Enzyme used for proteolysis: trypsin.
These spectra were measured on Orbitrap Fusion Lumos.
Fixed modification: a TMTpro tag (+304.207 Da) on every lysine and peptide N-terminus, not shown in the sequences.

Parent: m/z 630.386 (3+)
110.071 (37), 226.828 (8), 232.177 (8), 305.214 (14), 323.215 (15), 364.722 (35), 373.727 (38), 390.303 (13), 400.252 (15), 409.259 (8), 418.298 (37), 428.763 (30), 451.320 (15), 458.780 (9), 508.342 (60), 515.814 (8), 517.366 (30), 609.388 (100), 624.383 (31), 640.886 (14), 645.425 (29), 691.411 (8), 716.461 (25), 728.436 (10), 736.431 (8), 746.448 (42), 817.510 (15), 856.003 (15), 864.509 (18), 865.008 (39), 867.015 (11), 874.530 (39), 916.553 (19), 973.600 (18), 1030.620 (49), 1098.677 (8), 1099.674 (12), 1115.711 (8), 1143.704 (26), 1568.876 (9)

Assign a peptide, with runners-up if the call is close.
1. IVQATGVGLHTGK	confident

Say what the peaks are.
  609.388 y3
  508.342 y2
  1030.620 b8
  746.448 y4
  874.530 b6
  373.727 y4²⁺
  110.071 imm H
  418.298 b1
  364.722 y4-H2O²⁺
  624.383 prec-H2O³⁺
  517.366 b2
  645.425 b3
  1143.704 b9
  716.461 b4
  916.553 y6
  973.600 b7
  451.320 y1
  817.510 b5
  640.886 b10²⁺
  305.214 cleaved tag
  390.303 a1
  728.436 y4-H2O
  458.780 y6²⁺
  736.431 y12²⁺
  691.411 b11²⁺
  1115.711 a9

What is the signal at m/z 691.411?
At m/z 691.411 the ion is b11²⁺, which denotes the first 11 residues (IVQATGVGLHT), charge 2+.

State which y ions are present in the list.
y1, y2, y3, y4, y6 and y12.

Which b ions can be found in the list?
b1, b2, b3, b4, b5, b6, b7, b8, b9, b10 and b11.